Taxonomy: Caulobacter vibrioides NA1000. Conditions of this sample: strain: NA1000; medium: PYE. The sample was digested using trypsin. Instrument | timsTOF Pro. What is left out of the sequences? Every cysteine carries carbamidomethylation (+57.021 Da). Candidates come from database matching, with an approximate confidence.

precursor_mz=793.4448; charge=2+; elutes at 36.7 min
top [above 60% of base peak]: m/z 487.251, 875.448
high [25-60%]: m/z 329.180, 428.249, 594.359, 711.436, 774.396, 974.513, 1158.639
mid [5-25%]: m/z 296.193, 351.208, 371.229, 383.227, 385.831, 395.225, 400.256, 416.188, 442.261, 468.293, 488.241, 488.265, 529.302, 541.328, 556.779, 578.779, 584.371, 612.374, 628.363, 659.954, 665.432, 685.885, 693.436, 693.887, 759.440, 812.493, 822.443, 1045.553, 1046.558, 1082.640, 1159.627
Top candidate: TVQVIAVTSSLPGEGK
Certainty: 90%
Mods: none | Precursor mass error: +1.7 ppm | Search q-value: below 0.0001 | Neutral mass: 1584.875 Da | Peptide ends: one end was not made by the enzyme | Residues the ladder does not order: T1-Q3, S9-L11, P12-K16
Identified fragments:
329.180	b3
400.256	a4
428.249	b4
487.251	y5
541.328	b5
594.359	b6-H2O
612.374	b6
693.436	b7-H2O
711.436	b7
774.396	y8
812.493	b8
875.448	y9
974.513	y10
1045.553	y11
1046.558	y11 isotope
1158.639	y12